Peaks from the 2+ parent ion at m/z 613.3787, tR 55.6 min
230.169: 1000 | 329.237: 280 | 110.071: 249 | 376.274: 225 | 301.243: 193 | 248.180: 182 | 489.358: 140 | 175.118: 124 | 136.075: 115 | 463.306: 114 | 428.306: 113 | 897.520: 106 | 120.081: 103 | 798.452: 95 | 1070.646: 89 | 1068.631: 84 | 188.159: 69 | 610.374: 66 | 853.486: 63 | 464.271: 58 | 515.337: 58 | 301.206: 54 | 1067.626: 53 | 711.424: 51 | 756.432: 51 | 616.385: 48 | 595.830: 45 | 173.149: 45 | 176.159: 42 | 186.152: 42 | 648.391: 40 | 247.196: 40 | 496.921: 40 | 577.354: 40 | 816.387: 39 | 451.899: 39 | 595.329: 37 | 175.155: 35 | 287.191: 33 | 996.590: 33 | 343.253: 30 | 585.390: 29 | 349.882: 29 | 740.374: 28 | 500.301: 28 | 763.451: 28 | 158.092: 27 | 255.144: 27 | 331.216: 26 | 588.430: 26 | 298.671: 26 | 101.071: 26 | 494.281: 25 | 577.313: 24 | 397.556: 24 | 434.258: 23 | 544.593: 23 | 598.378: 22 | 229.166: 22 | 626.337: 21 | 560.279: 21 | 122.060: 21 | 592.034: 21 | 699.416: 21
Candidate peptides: {"[+229.1629]-VVSTFSK[+229.1629]": "99%"}
Elemental formula: C51[13C]8H98N10[15N]2O15 | Error: -4.5 ppm | Intensity explained: 51% | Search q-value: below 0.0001 | Protein match: Protein virilizer homolog (Virma, A2AIV2) | Residues: 1381-1387 | Taxon: Mus musculus
Ion assignments: y1 at 376.274, y2 at 463.306, y3 at 610.374, y4 at 711.424, y5 at 798.452, y6 at 897.520, b1 at 329.237, b2 at 428.306, b3 at 515.337, b4 at 616.385, b5 at 763.451, b4-H2O at 598.378, a1 at 301.243, immonium F at 120.081, whole tag at 230.169

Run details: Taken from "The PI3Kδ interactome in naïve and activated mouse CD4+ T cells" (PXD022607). Sample source (organism): Mus musculus. Affinity purification of biotin-tagged PI3K p110δ from primary mouse CD4+ T cells, compared with control purifications from BirA-only mice, identifies the p110δ interactome. Purifications from unstimulated and TCR-stimulated cells were compared, and the interactome of naïve CD4+ T cells was compared with that of IL-2-expanded T cell blasts. Three independent experiments were TMT10plex-labelled and pooled. Recorded for this sample: material: CD4+ T cell blasts; extract: streptavidin affinity purification; mixed: p110δ-AviTag vs control pull-down, unstimulated vs TCR-stimulated. Digestion of the proteins employed trypsin. Instrument: Q Exactive Plus; fragmentation: HCD.